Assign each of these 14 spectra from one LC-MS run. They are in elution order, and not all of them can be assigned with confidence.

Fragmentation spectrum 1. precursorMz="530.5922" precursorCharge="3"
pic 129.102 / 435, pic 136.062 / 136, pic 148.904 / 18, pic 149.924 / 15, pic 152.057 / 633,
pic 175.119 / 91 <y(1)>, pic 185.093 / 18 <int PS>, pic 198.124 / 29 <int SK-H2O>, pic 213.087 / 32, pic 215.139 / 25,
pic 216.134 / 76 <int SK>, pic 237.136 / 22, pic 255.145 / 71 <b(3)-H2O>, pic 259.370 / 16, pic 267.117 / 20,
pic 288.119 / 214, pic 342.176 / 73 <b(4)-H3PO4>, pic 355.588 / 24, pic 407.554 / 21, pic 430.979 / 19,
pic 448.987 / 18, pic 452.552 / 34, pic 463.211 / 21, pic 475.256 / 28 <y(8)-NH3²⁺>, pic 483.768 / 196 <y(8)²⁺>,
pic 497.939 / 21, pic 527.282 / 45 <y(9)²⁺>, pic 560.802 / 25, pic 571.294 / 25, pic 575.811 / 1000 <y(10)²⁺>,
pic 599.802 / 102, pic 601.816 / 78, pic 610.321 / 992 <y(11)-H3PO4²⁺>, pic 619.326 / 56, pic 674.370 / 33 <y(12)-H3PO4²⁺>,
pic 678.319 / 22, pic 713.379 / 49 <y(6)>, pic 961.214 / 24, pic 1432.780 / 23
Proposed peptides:
- GSKS[Phospho]PSPRPNMPVR 95%
PTMs: phosphorylation on S4
Intensity explained: 57%
Cleavages seen: 5 of 13
Source protein: 3'-5' RNA helicase YTHDC2 (YTHDC2, Q9H6S0)
Residues: 1276-1289

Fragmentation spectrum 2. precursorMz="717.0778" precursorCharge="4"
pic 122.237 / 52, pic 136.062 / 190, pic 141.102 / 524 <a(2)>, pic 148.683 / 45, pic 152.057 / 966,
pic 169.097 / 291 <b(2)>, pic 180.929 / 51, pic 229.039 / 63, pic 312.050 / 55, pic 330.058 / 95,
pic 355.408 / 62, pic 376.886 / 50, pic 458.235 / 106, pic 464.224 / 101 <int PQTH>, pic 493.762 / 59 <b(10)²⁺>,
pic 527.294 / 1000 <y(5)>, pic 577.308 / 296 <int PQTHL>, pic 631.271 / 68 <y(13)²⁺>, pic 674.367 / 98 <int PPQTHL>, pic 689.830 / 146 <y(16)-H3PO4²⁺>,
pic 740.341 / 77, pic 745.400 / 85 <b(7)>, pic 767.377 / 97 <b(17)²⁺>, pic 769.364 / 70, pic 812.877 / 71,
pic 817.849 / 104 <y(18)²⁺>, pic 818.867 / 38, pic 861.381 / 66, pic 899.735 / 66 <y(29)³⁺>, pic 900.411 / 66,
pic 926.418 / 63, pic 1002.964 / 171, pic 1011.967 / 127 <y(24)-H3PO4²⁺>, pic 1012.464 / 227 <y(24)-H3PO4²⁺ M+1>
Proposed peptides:
- APPQTHLPSGASSGTGSASATHGGGS[Phospho]PPGTR 65%
- APPQTHLPSGASSGTGSASAT[Phospho]HGGGSPPGTR 10%
- APPQTHLPSGASSGTGSAS[Phospho]ATHGGGSPPGTR 10%
The site of the modification is ambiguous.
Source protein: Large proline-rich protein BAG6 (BAG6, P46379)
Residues: 88-118

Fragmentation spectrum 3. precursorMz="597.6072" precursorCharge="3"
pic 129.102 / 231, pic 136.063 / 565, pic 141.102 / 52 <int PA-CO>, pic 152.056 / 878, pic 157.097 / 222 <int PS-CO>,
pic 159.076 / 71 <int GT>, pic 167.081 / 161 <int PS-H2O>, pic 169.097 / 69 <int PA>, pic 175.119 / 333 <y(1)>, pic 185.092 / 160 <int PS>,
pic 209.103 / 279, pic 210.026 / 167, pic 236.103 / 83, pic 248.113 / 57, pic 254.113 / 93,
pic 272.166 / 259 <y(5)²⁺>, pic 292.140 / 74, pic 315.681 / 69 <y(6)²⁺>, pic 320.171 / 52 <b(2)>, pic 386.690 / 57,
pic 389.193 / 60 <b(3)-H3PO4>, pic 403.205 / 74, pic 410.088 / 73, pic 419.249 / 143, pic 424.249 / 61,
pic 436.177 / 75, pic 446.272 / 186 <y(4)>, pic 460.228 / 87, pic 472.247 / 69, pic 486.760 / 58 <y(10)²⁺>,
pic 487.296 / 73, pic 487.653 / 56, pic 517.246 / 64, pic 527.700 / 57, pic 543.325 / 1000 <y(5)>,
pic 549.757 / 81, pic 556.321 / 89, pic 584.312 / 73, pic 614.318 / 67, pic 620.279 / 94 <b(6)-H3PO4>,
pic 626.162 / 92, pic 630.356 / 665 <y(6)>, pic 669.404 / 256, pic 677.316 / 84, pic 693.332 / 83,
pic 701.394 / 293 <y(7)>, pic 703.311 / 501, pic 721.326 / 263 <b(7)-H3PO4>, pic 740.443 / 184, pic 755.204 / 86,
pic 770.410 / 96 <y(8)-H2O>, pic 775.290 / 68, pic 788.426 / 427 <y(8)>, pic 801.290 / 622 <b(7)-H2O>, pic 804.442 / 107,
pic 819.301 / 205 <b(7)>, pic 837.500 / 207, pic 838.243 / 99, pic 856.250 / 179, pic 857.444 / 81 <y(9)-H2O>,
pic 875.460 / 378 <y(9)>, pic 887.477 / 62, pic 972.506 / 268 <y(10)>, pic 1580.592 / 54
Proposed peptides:
- RYS[Phospho]SSGTPSSASPALSR 50%
- RYSS[Phospho]SGTPSSASPALSR 25%
- RYSSS[Phospho]GTPSSASPALSR 25%
The site of the modification is ambiguous.
Source protein: Nuclear factor of activated T-cells, cytoplasmic 4 (NFATC4, Q14934)
Residues: 270-286

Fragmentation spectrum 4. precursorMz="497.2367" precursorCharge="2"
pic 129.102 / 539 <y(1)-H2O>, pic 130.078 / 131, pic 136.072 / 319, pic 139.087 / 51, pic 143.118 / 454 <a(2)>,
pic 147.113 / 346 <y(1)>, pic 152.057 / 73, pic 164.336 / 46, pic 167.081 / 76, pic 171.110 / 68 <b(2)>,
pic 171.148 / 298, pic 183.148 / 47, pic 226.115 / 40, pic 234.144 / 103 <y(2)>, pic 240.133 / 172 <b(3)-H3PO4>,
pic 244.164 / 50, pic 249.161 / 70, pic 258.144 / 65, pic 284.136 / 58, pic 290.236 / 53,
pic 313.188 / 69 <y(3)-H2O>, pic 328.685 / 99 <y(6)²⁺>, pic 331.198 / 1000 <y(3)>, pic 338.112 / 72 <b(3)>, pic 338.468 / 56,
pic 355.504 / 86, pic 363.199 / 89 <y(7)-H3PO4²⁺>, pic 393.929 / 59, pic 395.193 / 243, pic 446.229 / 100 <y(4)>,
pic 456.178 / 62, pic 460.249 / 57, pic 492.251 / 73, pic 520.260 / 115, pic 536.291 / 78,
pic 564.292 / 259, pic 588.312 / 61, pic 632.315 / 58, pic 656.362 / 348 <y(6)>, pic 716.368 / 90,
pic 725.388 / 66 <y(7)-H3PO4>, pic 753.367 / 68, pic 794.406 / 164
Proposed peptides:
- AVS[Phospho]PLDPSK 99%
PTMs: phosphorylation on S3
Intensity explained: 55%
Cleavages seen: 6 of 8
Source protein: AT-rich interactive domain-containing protein 5B (ARID5B, Q14865)
Residues: 1030-1038

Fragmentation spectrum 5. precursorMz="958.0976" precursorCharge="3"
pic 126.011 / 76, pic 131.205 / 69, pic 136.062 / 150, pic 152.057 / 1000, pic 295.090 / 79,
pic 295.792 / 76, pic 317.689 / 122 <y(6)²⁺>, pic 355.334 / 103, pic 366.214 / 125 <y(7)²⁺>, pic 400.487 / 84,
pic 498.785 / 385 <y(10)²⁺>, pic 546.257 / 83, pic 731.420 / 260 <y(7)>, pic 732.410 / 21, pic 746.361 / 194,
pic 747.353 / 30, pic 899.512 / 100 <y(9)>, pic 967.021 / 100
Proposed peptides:
- ADEASEGDS[Phospho]PAPARPEDTPPAPPPPPAR 30%
- ADEASEGDSPAPARPEDT[Phospho]PPAPPPPPAR 20%
- ADEAS[Phospho]EGDSPAPARPEDTPPAPPPPPAR 10%
The site of the modification is ambiguous.

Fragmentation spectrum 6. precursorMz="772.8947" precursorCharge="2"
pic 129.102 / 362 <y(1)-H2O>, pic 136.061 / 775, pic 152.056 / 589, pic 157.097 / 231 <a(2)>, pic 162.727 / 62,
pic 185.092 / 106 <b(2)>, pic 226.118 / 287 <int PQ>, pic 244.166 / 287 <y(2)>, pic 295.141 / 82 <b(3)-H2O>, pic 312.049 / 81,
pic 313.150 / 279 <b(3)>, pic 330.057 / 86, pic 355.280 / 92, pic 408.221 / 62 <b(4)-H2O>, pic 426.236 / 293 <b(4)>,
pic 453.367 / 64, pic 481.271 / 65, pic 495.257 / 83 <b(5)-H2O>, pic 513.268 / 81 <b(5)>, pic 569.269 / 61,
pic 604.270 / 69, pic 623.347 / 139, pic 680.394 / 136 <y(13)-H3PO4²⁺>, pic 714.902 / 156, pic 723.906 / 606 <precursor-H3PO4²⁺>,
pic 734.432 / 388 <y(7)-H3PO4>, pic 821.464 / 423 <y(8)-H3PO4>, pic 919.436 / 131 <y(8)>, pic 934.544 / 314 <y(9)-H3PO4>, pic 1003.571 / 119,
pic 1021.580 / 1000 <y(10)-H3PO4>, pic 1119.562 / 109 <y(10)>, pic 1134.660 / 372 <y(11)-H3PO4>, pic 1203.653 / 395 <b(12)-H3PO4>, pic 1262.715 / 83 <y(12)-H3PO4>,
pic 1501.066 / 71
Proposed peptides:
- SPQLSLSPRPAS[Phospho]PK 98%
PTMs: phosphorylation on S12
Intensity explained: 72%
Cleavages seen: 6 of 13
Source protein: Protein Wiz (WIZ, O95785)
Residues: 1006-1019

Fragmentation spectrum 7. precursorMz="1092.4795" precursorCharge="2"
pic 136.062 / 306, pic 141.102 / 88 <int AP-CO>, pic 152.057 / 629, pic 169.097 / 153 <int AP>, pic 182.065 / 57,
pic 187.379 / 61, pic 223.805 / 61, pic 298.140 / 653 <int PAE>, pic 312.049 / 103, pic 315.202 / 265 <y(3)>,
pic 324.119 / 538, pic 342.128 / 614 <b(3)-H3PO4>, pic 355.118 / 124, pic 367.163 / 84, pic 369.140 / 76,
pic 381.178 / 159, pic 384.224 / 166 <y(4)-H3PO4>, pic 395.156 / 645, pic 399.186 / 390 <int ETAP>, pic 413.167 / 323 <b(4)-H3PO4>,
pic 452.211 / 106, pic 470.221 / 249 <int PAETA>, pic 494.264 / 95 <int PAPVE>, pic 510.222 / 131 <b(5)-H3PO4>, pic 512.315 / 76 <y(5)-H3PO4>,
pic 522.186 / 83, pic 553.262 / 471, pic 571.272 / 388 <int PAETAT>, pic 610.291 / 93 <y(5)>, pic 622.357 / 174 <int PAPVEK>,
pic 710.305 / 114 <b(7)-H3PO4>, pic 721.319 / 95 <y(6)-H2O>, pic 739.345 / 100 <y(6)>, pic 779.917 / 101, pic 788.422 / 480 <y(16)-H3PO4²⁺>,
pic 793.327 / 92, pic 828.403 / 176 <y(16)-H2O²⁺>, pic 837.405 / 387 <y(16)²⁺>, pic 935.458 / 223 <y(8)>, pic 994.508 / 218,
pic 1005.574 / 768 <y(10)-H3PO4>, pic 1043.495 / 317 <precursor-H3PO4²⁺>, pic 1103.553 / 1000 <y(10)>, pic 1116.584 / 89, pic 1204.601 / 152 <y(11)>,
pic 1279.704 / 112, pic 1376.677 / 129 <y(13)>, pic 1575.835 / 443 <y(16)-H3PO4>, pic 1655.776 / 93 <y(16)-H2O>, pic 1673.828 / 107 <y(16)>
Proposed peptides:
- [Acetyl]-S[Phospho]ETAPAETATPAPVEKS[Phospho]PAK 85%
- [Acetyl]-SET[Phospho]APAETATPAPVEKS[Phospho]PAK 10%
The site of the modification is ambiguous.
PTMs: acetylation on the N-terminus, phosphorylation on S1 and phosphorylation on S17
Intensity explained: 67%
Cleavages seen: 8 of 19
Source protein: Histone H1.5 (H1-5, P16401)
Residues: 2-21

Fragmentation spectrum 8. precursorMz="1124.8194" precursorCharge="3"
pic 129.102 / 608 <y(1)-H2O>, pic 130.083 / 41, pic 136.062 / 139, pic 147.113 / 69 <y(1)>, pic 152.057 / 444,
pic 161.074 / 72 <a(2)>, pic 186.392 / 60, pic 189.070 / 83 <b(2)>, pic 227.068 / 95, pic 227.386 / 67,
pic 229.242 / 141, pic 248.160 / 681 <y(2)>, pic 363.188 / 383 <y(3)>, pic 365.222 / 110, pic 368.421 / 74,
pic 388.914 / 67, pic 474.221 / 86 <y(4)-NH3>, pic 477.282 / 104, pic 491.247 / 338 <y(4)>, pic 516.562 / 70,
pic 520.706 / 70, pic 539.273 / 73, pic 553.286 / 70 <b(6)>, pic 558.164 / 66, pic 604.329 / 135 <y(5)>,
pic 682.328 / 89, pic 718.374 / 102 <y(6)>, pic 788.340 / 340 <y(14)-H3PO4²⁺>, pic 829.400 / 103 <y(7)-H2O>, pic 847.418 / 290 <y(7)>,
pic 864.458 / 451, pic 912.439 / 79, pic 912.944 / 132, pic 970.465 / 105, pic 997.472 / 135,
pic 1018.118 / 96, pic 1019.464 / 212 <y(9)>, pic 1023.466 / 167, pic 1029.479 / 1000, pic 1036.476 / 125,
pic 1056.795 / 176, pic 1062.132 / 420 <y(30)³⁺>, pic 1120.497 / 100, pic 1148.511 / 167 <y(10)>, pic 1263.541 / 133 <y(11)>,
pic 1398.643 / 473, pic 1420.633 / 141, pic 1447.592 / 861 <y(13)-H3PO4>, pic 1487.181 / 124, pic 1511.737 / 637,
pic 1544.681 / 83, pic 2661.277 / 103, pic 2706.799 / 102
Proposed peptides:
- GMPPGLQGQSVSSGSSEIKS[Phospho]DDEGDENLQDTK 85%
PTMs: phosphorylation on S20
Intensity explained: 46%
Cleavages seen: 12 of 31
Source protein: Transcription factor 4 (TCF4, P15884)
Residues: 496-527

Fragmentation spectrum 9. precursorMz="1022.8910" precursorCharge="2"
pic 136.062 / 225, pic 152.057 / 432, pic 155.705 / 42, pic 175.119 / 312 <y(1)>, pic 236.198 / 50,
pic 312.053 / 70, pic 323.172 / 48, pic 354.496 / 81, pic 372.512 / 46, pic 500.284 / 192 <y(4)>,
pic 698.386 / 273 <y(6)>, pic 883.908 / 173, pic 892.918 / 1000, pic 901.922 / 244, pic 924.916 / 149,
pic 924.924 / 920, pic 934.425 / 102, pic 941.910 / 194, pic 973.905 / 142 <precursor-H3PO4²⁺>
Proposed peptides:
- M[Oxidation]S[Phospho]C[Carbamidomethyl]FSRPSMS[Phospho]PTPLDR 15%
- M[Oxidation]SC[Carbamidomethyl]FS[Phospho]RPSMS[Phospho]PTPLDR 15%
- M[Oxidation]SC[Carbamidomethyl]FSRPS[Phospho]MS[Phospho]PTPLDR 15%
The site of the modification is ambiguous.

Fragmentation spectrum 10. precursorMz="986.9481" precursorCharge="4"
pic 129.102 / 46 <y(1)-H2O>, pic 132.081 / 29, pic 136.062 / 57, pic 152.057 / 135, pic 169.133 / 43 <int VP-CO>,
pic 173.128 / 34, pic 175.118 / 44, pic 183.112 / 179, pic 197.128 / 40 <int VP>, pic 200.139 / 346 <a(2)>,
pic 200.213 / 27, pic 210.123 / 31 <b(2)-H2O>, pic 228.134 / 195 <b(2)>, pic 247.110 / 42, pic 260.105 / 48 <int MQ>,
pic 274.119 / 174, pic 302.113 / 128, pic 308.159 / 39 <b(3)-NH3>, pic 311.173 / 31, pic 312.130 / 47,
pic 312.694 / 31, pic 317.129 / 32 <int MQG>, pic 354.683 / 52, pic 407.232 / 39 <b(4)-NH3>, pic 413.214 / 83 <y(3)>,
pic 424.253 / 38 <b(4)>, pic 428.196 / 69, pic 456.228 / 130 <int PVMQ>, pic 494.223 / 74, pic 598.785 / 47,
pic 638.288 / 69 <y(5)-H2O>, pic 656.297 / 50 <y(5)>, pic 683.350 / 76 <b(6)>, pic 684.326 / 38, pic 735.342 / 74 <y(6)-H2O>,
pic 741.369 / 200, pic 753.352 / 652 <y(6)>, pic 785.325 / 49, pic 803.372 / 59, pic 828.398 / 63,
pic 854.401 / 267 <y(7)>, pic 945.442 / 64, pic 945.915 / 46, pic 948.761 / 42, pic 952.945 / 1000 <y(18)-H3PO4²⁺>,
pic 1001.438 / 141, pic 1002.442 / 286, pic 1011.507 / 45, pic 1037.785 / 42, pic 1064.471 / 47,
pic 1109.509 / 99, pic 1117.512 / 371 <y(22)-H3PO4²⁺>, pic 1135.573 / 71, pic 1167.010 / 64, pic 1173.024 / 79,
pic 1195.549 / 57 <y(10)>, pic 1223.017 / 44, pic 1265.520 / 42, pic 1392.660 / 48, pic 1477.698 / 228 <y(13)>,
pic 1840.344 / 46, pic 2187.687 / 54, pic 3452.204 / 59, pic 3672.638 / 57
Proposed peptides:
- QVPVMQGTGMQGASIQGGSQPGGFS[Phospho]PGQNQVTPQDHEK 90%
PTMs: phosphorylation on S25
Intensity explained: 57%
Cleavages seen: 9 of 37
Source protein: Cleavage stimulation factor subunit 2 (CSTF2, P33240)
Residues: 500-537

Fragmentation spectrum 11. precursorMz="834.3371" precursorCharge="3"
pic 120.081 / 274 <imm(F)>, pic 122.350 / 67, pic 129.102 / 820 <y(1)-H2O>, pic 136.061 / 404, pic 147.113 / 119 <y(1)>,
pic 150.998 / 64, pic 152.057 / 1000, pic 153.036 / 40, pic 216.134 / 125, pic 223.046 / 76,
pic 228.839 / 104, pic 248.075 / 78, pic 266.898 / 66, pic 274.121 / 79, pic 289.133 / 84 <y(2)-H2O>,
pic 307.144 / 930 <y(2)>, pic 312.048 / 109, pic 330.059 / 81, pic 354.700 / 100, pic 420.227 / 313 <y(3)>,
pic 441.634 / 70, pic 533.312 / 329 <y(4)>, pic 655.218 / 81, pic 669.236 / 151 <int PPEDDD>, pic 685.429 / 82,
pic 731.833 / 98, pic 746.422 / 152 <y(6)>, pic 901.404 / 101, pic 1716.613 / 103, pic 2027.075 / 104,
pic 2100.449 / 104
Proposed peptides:
- FS[Phospho]KPPEDDDANS[Phospho]YENVLIC[Carbamidomethyl]K 65%
- FS[Phospho]KPPEDDDANSY[Phospho]ENVLIC[Carbamidomethyl]K 15%
- FSKPPEDDDANS[Phospho]Y[Phospho]ENVLIC[Carbamidomethyl]K 10%
The site of the modification is ambiguous.
Source protein: Linker for activation of T-cells family member 2 (LAT2, Q9GZY6)
Residues: 124-143

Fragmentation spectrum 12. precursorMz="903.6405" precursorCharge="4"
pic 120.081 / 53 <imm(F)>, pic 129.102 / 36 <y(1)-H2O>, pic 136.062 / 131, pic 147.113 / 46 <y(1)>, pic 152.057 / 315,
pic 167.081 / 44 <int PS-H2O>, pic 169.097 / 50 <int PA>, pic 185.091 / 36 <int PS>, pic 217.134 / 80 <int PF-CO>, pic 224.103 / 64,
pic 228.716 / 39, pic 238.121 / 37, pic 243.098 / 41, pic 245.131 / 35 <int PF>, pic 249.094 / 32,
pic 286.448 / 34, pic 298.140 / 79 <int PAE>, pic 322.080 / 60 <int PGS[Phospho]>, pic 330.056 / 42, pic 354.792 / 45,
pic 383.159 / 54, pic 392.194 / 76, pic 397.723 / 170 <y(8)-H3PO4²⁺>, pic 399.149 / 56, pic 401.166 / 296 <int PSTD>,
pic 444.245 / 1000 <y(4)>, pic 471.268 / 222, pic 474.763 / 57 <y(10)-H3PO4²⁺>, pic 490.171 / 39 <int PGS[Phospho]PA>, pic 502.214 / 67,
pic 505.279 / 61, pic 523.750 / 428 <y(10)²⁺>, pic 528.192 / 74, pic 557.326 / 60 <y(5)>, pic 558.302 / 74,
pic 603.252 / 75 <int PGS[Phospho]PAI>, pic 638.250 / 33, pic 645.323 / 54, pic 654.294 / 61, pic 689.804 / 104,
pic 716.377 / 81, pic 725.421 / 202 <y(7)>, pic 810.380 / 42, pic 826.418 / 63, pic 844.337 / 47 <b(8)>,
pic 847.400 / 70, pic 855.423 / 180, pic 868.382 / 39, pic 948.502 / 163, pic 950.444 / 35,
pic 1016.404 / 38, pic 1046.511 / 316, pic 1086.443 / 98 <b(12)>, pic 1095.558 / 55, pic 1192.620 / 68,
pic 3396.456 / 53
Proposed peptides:
- DFC[Carbamidomethyl]VHGGAGGGAGSSGGSSSQTPSTDPFPGS[Phospho]PAIPAEK 60%

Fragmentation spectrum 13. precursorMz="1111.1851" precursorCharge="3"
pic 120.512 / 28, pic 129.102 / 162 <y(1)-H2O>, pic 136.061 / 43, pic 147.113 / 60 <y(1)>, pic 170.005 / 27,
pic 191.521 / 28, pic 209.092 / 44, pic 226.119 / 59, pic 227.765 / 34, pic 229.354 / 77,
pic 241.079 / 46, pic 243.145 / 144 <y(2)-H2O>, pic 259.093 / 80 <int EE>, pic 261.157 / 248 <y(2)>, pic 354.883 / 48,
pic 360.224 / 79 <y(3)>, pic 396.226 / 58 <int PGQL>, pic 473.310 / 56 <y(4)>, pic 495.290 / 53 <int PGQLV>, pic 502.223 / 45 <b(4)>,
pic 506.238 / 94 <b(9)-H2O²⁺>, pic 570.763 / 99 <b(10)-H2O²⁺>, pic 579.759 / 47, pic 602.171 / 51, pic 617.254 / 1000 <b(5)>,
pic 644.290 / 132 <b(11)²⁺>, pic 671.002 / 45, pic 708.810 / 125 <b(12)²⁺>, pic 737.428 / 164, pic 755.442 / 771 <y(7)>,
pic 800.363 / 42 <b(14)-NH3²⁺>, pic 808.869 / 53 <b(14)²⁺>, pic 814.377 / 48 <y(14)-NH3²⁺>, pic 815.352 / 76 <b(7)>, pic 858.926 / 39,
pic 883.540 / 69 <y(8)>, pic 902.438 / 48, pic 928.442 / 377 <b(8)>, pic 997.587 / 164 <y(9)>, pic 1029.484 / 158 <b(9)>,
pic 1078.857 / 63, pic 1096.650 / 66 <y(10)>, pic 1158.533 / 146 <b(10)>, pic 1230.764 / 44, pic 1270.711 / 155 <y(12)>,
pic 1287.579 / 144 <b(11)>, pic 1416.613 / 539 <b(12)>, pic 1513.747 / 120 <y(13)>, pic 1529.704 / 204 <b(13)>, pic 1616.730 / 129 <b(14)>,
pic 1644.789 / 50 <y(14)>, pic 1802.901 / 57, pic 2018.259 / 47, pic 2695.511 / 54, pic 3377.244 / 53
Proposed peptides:
- SREEDPTLTEEEISAMY[Phospho]SSVNKPGQLVNK 98%
PTMs: phosphorylation on Y17
Intensity explained: 83%
Cleavages seen: 21 of 28
Source protein: Phosphoprotein associated with glycosphingolipid-enriched microdomains 1 (PAG1, Q9NWQ8)
Residues: 301-329

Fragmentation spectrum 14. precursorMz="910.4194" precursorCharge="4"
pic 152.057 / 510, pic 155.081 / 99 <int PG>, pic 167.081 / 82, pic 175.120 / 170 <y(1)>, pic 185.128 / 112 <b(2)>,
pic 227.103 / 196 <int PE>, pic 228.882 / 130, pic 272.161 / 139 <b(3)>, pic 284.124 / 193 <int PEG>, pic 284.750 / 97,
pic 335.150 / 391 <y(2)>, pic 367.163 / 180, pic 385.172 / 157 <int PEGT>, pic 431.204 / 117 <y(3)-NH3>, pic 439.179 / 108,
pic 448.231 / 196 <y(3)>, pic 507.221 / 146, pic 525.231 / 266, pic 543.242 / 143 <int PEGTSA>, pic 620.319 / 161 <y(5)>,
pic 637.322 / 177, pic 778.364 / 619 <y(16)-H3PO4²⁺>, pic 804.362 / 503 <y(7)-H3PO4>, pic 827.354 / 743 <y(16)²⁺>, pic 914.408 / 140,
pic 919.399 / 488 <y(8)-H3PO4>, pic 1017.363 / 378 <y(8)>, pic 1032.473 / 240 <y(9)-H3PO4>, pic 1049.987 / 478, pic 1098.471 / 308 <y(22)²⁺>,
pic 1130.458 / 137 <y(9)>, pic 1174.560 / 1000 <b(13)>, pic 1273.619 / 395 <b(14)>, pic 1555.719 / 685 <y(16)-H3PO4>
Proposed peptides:
- LASPSGSTSSGLEVVAPEGTSAPGGGPGTLDDS[Phospho]ATIC[Carbamidomethyl]R 90%
PTMs: phosphorylation on S33 and carbamidomethylation on C37
Intensity explained: 77%
Cleavages seen: 12 of 37
Source protein: Transcription intermediary factor 1-beta (TRIM28, Q13263)
Residues: 592-629

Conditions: The sample was sourced from Homo sapiens. The study asks how bone marrow adipocytes change the signalling of acute lymphoblastic leukaemia cells. Nalm-6 cells were co-cultured with 3T3-L1 adipocytes or pre-adipocytes for 24 or 72 h, then profiled by label-free phosphoproteomics. There were two biological replicates per condition, each injected twice. The sample: strain: Nalm-6; material: leukaemia cells isolated from co-culture; health: acute lymphoblastic leukaemia; medium: RPMI 1640 with 10% FBS; extract: phosphopeptides (TiO2 enrichment). The proteins underwent trypsin digestion. The mass spectrometer used for acquisition was Q Exactive.